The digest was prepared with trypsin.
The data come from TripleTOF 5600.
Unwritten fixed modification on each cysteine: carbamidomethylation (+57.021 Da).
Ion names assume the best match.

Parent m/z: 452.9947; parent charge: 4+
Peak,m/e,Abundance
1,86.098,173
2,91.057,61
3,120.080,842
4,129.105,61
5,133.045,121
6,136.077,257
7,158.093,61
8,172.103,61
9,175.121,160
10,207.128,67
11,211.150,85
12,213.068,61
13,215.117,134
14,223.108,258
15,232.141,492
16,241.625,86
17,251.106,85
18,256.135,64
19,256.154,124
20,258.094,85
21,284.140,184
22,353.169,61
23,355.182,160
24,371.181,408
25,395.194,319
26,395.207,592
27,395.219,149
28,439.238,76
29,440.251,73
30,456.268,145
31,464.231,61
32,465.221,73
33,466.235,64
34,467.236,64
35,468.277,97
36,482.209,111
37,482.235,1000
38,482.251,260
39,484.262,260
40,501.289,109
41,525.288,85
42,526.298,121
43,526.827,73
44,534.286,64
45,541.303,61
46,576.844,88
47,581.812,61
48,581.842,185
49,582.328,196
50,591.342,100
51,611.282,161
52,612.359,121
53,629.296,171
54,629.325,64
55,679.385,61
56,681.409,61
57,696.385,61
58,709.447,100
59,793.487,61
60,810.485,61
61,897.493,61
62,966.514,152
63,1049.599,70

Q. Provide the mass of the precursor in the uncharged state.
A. The value is 1807.950 Da, the product of (m/z − 1.00728) and 4.

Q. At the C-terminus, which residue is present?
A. R, arginine.

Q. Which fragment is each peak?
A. y1 175.121 | y2 232.141 | y3 395.207 | y4 482.235 | y4++ 241.625 | y5 629.296 | b2 258.094 | b3 371.181 | b4 484.262 | b5 612.359 | b8 966.514 | y1-NH3 158.093 | y2-NH3 215.117 | y4-H2O 464.231 | y4-NH3 465.221 | y5-H2O 611.282 | b3-H2O 353.169 | b7-H2O++ 439.238 | b10-NH3++ 582.328 | a1 133.045 | a4 456.268 | internal SY-CO 223.108 | internal SY 251.106 | internal PW 284.140 | internal PWA 355.182 | immonium L/I 86.098 | immonium F 120.080 | immonium Y 136.077

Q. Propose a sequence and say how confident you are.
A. CPLLKPWALTFSYGR (0.99)

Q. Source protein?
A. Fructose-bisphosphate aldolase A (ALDOA, P04075), residues 290 to 304.

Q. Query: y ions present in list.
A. y1, y2, y3, y4 and y5.

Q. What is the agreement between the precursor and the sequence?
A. Calculated m/z: 452.9934; error: +3.0 ppm.

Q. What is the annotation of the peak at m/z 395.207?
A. The peak at m/z 395.207 is the ion y3, which here means the last 3 residues (YGR), charge 1+.